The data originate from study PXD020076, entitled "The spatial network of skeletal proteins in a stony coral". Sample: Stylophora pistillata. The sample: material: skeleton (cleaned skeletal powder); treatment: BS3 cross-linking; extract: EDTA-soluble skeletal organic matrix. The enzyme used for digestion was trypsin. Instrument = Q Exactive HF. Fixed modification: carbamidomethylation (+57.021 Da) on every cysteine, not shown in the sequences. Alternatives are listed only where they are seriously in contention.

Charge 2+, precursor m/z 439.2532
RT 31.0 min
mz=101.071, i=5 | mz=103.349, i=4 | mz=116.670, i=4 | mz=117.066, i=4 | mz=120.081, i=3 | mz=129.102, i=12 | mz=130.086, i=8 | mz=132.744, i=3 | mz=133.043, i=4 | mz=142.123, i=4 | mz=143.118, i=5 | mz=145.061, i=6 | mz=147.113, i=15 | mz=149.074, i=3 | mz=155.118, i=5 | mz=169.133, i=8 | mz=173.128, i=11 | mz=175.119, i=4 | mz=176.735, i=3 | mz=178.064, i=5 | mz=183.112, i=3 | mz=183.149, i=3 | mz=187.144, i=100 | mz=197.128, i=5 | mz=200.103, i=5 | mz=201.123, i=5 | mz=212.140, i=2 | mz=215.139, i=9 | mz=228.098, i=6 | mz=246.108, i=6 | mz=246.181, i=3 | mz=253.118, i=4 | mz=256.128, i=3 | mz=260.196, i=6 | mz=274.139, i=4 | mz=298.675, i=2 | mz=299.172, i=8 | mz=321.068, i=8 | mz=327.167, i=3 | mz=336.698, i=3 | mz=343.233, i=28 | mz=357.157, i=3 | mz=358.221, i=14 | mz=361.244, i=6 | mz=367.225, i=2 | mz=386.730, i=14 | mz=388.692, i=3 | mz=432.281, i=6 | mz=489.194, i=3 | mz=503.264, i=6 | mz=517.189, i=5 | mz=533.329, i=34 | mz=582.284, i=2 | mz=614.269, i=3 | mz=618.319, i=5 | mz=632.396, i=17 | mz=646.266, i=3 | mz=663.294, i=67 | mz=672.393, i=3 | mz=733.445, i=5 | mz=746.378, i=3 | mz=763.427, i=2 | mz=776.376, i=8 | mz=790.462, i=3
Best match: SGTVTATIK [secure]
Formula: C37H68N10O14
Calculated monoisotopic mass: 876.4916 Da
Precursor mass error: +0.2 ppm
Share of listed intensity explained: 37%
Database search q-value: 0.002
Order not fixed by the main ion series: none
Fragment matches:
m/z 533.329: y5+
m/z 343.233: y3-H2O+
m/z 632.396: y6+
m/z 147.113: y1+
m/z 358.221: y7-H2O++
m/z 386.730: y8-H2O++
m/z 129.102: y1-H2O+
m/z 130.086: y1-NH3+
m/z 260.196: y2+
m/z 228.098: b3-H2O+
m/z 145.061: b2+
m/z 432.281: y4+
m/z 361.244: y3+
m/z 246.108: b3+
m/z 733.445: y7+
m/z 117.066: a2+
m/z 274.139: int. TAT
m/z 256.128: int. TAT-H2O
m/z 327.167: b4-H2O+
m/z 790.462: y8+
m/z 367.225: y7++